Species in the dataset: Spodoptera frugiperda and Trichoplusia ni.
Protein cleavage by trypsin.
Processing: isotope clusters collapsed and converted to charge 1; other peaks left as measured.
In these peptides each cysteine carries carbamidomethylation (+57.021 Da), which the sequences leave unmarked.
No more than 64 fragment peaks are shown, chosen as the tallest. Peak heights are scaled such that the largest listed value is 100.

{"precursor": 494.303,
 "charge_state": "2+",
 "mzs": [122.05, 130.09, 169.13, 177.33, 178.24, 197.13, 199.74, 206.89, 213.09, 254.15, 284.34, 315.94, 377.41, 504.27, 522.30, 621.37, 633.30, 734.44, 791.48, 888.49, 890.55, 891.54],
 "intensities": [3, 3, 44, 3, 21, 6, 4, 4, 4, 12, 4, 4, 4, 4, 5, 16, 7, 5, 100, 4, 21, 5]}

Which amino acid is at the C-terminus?
Arginine, symbol R.

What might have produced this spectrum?
PVGLVSLFR (confidence 99%)

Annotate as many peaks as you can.
522.30 y4, 621.37 y5, 791.48 y7, 890.55 y8, 197.13 b2, 254.15 b3, 169.13 a2